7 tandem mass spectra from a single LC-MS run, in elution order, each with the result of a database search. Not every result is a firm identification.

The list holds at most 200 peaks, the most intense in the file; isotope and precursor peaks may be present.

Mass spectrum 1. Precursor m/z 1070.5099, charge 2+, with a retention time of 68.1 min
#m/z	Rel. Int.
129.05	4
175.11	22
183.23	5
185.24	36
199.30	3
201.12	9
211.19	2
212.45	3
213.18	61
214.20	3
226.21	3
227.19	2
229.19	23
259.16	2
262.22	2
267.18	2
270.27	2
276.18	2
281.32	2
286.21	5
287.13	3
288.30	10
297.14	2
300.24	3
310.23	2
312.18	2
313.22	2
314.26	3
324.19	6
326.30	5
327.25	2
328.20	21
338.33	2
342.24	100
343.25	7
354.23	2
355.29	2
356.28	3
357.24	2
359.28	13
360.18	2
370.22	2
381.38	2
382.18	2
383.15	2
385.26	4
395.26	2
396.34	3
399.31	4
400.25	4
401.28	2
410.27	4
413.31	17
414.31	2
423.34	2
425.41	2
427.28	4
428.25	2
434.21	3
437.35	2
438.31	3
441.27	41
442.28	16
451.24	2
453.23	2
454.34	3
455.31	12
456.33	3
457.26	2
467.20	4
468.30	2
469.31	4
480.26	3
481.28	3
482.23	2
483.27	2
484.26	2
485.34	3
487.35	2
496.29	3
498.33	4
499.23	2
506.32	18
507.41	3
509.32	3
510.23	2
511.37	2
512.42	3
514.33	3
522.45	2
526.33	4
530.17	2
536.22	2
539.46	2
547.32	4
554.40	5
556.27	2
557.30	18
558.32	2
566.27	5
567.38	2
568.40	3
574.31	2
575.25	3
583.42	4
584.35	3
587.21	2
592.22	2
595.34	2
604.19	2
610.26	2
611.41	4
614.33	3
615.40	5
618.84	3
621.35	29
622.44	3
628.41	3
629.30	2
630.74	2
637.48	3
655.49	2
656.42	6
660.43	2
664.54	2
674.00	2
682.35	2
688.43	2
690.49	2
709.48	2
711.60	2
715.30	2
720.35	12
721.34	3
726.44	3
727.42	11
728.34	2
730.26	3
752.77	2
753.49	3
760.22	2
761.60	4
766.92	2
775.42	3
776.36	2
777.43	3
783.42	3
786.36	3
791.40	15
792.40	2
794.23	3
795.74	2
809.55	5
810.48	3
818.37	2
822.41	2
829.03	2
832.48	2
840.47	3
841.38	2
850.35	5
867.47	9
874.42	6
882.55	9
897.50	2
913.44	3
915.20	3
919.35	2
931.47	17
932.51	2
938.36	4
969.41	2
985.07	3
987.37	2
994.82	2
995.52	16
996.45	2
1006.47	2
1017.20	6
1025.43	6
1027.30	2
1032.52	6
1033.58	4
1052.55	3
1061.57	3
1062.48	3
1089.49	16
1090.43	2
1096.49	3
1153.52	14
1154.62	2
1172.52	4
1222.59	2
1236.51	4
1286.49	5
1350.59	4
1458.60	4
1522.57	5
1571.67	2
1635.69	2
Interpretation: IVEVLGDNM[Oxidation]GTGM[Dioxidation]AVDMALR
P(correct): 80%
Runners-up: -
Peak annotations: 342.24 -> b3, 213.18 -> b2, 441.27 -> b4, 185.24 -> a2, 175.11 -> y1, 413.31 -> a4, 442.28 -> b4 isotope, 995.52 -> y9, 1153.52 -> y11, 359.28 -> y3, 288.30 -> y2, 324.19 -> b3-H2O, 554.40 -> b5, 583.42 -> a6, 611.41 -> b6, 1096.49 -> y10, 775.42 -> y7, 314.26 -> a3, 840.47 -> b8, 726.44 -> b7, 969.41 -> b9-H2O, 996.45 -> y9 isotope, 1154.62 -> y11 isotope, 360.18 -> y3 isotope

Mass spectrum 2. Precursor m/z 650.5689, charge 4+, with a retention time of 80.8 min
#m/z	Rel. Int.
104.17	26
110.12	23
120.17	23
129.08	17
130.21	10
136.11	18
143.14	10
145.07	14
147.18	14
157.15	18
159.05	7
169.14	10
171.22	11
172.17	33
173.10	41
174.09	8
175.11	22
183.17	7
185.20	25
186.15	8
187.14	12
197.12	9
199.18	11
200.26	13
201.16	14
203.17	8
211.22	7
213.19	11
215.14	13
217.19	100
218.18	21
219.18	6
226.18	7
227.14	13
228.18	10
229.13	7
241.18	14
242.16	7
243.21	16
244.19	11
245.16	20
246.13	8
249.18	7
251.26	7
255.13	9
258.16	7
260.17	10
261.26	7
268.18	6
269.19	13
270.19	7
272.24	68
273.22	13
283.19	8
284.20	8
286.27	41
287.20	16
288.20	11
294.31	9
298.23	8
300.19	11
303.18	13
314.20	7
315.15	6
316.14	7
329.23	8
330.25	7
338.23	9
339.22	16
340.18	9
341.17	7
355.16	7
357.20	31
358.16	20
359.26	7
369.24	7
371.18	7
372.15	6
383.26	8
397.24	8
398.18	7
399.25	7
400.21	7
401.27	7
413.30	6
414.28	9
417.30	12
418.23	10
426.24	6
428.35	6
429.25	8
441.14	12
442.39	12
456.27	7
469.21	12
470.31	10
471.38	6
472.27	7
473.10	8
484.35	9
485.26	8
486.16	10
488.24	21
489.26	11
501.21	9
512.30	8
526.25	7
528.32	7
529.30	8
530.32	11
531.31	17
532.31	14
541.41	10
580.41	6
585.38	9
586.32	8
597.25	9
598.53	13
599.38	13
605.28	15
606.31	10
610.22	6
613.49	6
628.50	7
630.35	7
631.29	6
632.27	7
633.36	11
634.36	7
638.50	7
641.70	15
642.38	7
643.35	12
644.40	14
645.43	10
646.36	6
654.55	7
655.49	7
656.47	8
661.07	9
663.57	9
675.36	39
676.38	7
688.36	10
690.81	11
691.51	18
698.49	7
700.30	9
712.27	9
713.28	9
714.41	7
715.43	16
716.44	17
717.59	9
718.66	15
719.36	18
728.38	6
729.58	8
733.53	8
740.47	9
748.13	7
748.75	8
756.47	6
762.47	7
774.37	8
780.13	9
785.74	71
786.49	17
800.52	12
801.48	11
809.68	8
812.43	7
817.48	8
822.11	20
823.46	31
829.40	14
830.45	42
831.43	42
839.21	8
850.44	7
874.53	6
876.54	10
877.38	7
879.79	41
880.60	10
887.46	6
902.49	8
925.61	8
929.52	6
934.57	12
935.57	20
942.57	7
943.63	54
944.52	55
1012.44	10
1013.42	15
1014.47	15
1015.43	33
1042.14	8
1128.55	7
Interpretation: MIAEMHQDFDALNILRPDSEPR selected as M+1
P(correct): 98%
Runners-up: -
Peak annotations: 217.19 -> a2, 785.74 -> y20(3+), 272.24 -> y2, 943.63 -> y16(2+), 879.79 -> y15(2+), 675.36 -> y17(3+), 823.46 -> y21(3+) or b7-H2O, 357.20 -> b6(2+), 120.17 -> immonium F, 110.12 -> immonium H, 175.11 -> y1, 488.24 -> y4, 822.11 -> y14(2+), 245.16 -> b2, 227.14 -> b2-H2O, 700.30 -> y6, 713.28 -> b6, 316.14 -> b3

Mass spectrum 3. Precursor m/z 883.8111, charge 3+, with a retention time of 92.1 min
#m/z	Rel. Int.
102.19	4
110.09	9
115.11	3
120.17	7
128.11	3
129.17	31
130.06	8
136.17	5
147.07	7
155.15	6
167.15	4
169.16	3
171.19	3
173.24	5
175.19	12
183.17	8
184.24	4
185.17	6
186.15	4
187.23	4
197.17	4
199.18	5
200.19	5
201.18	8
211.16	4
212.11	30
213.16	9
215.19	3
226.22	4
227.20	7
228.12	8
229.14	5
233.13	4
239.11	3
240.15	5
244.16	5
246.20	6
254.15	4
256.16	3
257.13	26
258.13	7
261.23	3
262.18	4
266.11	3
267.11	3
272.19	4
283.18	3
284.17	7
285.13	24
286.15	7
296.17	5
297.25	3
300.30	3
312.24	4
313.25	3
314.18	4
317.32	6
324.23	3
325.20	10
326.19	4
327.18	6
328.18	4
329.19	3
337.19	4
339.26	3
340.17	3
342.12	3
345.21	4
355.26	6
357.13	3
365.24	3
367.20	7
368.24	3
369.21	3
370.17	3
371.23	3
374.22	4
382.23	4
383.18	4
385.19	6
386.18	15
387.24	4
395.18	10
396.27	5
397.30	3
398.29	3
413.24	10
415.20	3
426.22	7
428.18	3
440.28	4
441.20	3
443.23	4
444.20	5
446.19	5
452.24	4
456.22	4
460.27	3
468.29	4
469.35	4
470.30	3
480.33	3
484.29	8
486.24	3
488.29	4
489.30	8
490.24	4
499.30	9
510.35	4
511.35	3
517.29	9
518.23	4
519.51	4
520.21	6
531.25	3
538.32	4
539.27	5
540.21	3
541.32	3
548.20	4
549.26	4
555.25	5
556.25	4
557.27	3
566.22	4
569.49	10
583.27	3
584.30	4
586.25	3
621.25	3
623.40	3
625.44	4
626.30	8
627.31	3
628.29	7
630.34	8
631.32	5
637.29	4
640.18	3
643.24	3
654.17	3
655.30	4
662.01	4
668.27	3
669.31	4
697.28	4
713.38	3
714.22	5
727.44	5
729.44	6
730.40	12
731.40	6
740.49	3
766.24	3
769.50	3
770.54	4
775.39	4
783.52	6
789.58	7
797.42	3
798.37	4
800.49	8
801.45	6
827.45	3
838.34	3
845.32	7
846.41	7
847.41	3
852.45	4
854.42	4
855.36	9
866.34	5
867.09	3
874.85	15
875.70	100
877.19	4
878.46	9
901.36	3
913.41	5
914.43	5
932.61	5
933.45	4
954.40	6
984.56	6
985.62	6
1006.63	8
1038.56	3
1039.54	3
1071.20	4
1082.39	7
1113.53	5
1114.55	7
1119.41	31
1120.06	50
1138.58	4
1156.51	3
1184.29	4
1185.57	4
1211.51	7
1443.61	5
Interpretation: [Delta:H(2)C(2)]-EEKPEFDPILLRPVDDLELTVR
P(correct): 85%
Runners-up: -
Peak annotations: 1119.41 -> y19(2+), 257.13 -> a2 or y2-NH3, 285.13 -> b2, 874.85 -> y15(2+), 730.40 -> y6, 175.19 -> y1, 413.24 -> b3, 395.18 -> b3-H2O, 120.17 -> immonium F, 731.40 -> y6 isotope, 510.35 -> b4, 488.29 -> y4, 901.36 -> b7

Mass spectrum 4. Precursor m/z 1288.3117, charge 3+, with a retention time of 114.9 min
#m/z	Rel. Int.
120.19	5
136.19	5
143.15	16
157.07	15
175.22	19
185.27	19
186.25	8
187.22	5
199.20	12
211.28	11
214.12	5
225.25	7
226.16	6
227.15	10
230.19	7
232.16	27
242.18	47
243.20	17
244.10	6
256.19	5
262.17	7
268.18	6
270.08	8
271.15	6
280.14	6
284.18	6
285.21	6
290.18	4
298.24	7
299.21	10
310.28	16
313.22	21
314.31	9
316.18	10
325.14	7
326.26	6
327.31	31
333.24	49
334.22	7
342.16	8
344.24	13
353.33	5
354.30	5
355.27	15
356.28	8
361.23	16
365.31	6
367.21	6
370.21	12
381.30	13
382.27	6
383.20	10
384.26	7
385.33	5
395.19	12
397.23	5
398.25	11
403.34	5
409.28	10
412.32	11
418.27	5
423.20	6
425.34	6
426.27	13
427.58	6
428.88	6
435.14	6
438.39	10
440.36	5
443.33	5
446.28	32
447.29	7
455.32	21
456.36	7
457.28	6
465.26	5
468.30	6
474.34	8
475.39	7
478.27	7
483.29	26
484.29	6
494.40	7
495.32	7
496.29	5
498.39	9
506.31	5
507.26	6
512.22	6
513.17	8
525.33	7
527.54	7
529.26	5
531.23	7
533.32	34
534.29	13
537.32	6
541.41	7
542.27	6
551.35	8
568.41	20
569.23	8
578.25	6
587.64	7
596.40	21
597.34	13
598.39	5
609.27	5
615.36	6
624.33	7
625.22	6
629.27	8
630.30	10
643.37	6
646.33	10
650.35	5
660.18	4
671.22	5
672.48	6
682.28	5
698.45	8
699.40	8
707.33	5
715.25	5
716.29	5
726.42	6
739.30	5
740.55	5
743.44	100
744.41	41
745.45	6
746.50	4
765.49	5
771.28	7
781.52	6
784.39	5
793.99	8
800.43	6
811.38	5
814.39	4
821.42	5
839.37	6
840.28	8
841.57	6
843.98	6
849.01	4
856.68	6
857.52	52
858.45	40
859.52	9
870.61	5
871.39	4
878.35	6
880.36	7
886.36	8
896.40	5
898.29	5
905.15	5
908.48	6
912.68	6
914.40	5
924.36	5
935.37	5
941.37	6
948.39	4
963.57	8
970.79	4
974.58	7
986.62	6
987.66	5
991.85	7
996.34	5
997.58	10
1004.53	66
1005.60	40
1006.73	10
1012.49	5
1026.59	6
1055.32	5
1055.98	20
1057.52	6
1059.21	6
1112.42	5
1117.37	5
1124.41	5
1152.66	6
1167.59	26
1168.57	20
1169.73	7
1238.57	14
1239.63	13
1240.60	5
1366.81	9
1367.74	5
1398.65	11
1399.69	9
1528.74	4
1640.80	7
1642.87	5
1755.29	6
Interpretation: ALGIAGIFGGEHSGVN[Deamidated]GETQNVLLEC[Carbamidomethyl]AYFNPLSITGR
P(correct): 60%
Runners-up: ALGIAGIFGGEHSGVNGETQN[Deamidated]VLLEC[Carbamidomethyl]AYFNPLSITGR (prob. 15%); ALGIAGIFGGEHSGVNGETQ[Deamidated]NVLLEC[Carbamidomethyl]AYFNPLSITGR (prob. 5%)
Same sequence; the site is what is uncertain.
Peak annotations under the best match: 743.44 -> y7 or b8, 1004.53 -> y9, 857.52 -> y8 or b10, 333.24 -> y3, 242.18 -> b3, 1005.60 -> y9 isotope, 533.32 -> y5, 446.28 -> y4, 327.31 -> a4, 232.16 -> y2, 483.29 -> b6, 1167.59 -> y10, 596.40 -> b7, 455.32 -> a6, 1055.98 -> b22(2+), 568.41 -> a7, 175.22 -> y1, 185.27 -> b2, 157.07 -> a2 or y1-H2O, 355.27 -> b4, 1238.57 -> y11, 426.27 -> b5, 1239.63 -> y11 isotope, 534.29 -> y5 isotope, 398.25 -> a5, 1398.65 -> y12, 316.18 -> y3-NH3, 646.33 -> y6, 1399.69 -> y12 isotope, 1366.81 -> b15, 447.29 -> y4 isotope, 1640.80 -> y14, 800.43 -> b9, 484.29 -> b6 isotope, 1367.74 -> b15 isotope, 136.19 -> immonium Y, 120.19 -> immonium F, 465.26 -> b6-H2O

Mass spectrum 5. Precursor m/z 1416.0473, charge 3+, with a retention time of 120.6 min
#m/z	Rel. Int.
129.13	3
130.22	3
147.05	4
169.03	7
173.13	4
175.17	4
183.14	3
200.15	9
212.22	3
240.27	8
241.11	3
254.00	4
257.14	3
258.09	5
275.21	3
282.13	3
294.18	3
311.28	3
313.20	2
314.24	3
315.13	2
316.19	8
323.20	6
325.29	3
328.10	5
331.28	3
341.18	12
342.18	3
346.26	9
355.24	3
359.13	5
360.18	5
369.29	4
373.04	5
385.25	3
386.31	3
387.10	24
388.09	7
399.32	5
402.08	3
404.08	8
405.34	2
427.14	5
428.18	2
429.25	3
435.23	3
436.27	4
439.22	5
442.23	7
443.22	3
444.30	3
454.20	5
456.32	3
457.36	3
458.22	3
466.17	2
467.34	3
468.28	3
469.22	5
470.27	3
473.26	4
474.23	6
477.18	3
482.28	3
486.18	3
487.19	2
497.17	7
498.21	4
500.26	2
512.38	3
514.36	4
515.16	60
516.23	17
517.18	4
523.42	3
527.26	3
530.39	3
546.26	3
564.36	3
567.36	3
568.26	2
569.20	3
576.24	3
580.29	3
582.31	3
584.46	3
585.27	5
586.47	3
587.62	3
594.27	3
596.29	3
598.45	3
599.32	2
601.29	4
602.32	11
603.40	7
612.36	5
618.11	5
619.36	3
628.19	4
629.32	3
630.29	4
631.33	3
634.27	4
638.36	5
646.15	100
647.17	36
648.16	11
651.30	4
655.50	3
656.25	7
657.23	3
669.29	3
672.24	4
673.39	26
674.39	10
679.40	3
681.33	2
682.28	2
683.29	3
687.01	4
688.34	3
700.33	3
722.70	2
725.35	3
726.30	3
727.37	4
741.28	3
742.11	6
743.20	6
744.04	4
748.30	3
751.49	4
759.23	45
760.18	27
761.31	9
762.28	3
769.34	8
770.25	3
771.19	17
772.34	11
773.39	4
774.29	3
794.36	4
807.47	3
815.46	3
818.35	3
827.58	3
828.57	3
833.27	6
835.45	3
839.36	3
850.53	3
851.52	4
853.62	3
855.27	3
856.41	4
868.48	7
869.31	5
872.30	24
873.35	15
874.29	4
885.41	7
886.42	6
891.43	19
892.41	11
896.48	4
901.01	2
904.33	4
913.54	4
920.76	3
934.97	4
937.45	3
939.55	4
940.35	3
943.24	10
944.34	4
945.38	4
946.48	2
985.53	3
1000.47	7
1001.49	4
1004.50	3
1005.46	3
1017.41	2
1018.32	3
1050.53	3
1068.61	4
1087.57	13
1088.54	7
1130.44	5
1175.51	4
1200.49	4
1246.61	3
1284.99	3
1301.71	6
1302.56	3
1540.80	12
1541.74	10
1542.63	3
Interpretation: C[Pyro-carbamidomethyl]GDAQMLLAEEQTQLAHLNNTAVTIPAATLSDLVAQQAQK
P(correct): 70%
Runners-up: -
Peak annotations: 646.15 -> b6, 515.16 -> b5, 759.23 -> b7, 647.17 -> b6 isotope, 760.18 -> b7 isotope, 673.39 -> y6, 387.10 -> b4, 872.30 -> b8, 516.23 -> b5 isotope, 771.19 -> y15(2+), 873.35 -> b8 isotope, 1087.57 -> y10, 1540.80 -> y15, 602.32 -> y5, 1541.74 -> y15 isotope, 943.24 -> b9, 674.39 -> y6 isotope, 346.26 -> y3, 388.09 -> b4 isotope, 885.41 -> y8, 1000.47 -> y9, 1088.54 -> y10 isotope, 474.23 -> y4, 1301.71 -> y12, 944.34 -> b9 isotope, 1001.49 -> y9 isotope, 147.05 -> y1, 1302.56 -> y12 isotope, 275.21 -> y2

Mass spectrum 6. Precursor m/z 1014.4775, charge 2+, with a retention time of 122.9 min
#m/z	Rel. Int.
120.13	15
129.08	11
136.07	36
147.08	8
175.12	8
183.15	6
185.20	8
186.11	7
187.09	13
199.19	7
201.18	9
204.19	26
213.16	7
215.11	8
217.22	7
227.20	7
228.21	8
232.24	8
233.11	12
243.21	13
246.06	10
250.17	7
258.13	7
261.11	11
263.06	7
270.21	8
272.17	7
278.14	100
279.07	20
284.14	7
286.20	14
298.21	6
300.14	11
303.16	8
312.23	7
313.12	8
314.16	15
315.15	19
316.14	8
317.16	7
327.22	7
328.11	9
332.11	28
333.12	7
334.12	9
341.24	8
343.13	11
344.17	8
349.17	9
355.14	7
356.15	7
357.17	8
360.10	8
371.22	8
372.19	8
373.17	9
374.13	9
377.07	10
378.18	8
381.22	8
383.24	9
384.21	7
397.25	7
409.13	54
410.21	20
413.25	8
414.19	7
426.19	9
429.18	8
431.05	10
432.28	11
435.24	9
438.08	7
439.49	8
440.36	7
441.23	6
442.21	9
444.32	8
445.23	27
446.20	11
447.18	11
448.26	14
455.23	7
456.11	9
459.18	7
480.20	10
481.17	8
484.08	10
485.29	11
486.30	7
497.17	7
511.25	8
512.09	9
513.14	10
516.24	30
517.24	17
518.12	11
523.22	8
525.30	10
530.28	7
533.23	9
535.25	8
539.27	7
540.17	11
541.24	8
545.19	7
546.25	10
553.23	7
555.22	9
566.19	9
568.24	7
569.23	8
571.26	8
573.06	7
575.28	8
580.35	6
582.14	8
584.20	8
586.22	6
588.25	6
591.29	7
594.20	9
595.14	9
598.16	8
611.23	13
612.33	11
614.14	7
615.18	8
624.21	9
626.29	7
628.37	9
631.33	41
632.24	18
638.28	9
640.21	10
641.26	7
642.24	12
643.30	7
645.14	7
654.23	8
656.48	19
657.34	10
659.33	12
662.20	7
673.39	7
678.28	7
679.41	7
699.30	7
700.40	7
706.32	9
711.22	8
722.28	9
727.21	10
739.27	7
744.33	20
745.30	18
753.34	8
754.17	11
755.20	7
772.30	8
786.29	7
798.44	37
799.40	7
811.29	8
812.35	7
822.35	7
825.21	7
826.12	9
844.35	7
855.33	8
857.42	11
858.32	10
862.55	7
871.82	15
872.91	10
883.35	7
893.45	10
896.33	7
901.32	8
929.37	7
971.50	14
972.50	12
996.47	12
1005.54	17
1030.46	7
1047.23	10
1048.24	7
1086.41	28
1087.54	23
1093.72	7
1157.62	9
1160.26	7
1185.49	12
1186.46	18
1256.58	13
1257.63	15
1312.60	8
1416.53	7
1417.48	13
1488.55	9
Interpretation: YNMMAC[Carbamidomethyl]AVDNLIDALQGK selected as M+1
P(correct): 98%
Runners-up: -
Peak annotations: 278.14 -> b2, 409.13 -> b3, 631.33 -> y6, 516.24 -> y5, 332.11 -> y3, 1086.41 -> y10, 445.23 -> y4, 204.19 -> y2, 1087.54 -> y10 isotope, 410.21 -> b3 isotope, 744.33 -> y7 or y14(2+), 315.15 -> y3-NH3, 632.24 -> y6 isotope, 314.16 -> y3-H2O, 971.50 -> y9, 611.23 -> b5, 1256.58 -> y12, 187.09 -> y2-NH3, 1185.49 -> y11, 857.42 -> y8, 540.17 -> b4, 261.11 -> b2-NH3, 754.17 -> b6-NH3, 446.20 -> y4 isotope, 129.08 -> y1-H2O, 594.20 -> b5-NH3, 147.08 -> y1, 523.22 -> b4-NH3, 250.17 -> a2, 825.21 -> b7-NH3

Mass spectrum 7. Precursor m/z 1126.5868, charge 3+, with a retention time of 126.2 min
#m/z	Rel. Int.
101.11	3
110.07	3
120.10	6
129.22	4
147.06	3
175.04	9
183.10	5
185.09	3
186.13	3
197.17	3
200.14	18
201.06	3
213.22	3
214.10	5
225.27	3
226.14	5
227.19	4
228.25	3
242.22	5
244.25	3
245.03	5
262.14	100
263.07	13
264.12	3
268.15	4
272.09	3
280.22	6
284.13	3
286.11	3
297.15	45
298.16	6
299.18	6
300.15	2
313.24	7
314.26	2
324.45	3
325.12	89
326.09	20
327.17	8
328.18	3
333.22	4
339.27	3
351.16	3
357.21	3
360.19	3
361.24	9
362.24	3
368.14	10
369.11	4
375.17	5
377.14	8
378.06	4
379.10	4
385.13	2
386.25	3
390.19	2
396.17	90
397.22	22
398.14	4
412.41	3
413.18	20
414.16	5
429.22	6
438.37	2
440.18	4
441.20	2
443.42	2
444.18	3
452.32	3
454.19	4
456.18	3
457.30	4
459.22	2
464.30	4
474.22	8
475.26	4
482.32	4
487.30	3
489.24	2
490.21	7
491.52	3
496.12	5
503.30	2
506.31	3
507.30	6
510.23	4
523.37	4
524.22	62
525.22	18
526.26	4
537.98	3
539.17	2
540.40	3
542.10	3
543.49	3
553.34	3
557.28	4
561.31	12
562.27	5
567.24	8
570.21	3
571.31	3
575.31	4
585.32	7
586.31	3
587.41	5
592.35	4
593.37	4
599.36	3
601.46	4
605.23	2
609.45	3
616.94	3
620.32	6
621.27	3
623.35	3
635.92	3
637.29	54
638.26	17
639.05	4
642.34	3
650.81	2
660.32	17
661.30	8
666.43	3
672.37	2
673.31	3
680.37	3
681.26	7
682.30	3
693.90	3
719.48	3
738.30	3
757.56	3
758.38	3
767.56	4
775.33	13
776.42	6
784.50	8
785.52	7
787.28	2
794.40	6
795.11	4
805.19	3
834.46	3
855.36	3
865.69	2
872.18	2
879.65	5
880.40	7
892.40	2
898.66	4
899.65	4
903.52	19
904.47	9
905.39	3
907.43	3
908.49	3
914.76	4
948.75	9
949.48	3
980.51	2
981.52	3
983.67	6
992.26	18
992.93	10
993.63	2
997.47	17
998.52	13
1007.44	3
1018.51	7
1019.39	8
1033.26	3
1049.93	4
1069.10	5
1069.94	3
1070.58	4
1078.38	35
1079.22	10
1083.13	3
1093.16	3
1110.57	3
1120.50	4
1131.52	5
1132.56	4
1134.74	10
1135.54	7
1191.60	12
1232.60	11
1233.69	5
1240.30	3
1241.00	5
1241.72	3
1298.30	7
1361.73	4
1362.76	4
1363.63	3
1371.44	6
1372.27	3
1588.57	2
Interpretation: [Glu->pyro-Glu]-ENVAQLFNVLLGDSHGLNIETLDKDVALDSR
P(correct): 70%
Runners-up: -
Peak annotations: 262.14 -> y2, 396.17 -> b4, 325.12 -> b3, 524.22 -> b5, 637.29 -> b6, 297.15 -> a3, 1078.38 -> y20(2+), 397.22 -> b4 isotope, 903.52 -> y8, 992.26 -> y18(2+), 525.22 -> b5 isotope, 660.32 -> y6, 638.26 -> b6 isotope, 997.47 -> b9, 775.33 -> y7, 998.52 -> b9 isotope, 1191.60 -> y22(2+), 561.31 -> y5, 1232.60 -> y11, 1134.74 -> y21(2+), 368.14 -> a4, 904.47 -> y8 isotope, 175.04 -> y1, 948.75 -> y17(2+), 377.14 -> y3, 784.50 -> b7, 661.30 -> y6 isotope, 1018.51 -> y9, 490.21 -> y4, 120.10 -> immonium F, 776.42 -> y7 isotope, 1233.69 -> y11 isotope, 226.14 -> b2, 562.27 -> y5 isotope, 1131.52 -> y10, 1132.56 -> y10 isotope, 1361.73 -> y12, 1110.57 -> b10, 110.07 -> immonium H

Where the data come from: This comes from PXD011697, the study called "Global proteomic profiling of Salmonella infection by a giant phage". The sample was obtained from Salmonella phage SPN3US. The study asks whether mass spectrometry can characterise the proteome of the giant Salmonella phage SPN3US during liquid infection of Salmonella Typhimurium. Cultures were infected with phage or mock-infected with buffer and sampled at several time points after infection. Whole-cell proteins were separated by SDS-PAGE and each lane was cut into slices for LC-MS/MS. Sample conditions: material: cells; medium: M9CA medium with glucose. Digestion protease: trypsin. Run on Orbitrap Fusion Lumos. MS2 resolution: low (0.5 m/z tolerance).